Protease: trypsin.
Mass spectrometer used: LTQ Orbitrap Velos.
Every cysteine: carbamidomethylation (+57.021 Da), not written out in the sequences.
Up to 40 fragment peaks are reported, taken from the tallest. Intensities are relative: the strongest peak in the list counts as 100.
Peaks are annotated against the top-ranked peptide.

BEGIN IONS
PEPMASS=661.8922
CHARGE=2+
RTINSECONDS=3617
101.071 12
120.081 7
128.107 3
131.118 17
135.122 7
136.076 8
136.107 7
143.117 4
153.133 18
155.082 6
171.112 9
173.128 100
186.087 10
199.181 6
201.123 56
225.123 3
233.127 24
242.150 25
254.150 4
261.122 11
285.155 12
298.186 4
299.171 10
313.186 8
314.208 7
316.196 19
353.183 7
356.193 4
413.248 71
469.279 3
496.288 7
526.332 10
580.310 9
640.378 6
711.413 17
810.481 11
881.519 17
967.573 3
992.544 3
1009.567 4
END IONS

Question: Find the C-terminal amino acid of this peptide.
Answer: Residue: lysine (K).

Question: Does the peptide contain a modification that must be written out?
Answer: Yes, the following: a heavy SILAC label on K12.

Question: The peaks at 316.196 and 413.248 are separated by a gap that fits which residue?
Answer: The match is proline (P): gap 97.052, residue mass 97.053.

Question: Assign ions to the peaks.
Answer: y1 at 153.133, y2 at 316.196, y3 at 413.248, y4 at 526.332, y5 at 640.378, y6 at 711.413, y7 at 810.481, y8 at 881.519, y9 at 1009.567, b2 at 201.123, b3 at 314.208, y1-H2O at 135.122, y1-NH3 at 136.107, y2-H2O at 298.186, y2-NH3 at 299.171, y9-NH3 at 992.544, a2 at 173.128, int AV-CO at 143.117, int AV at 171.112, int AN at 186.087, int PY-CO at 233.127, int LQ at 242.150, int PY at 261.122, int VAN at 285.155, int LQA at 313.186, int AVAN at 356.193, imm Q at 101.071, imm Y at 136.076

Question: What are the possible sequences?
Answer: SLLQAVANLPYK[+6.0201]
Certainty: confident, 99%
Close rivals: none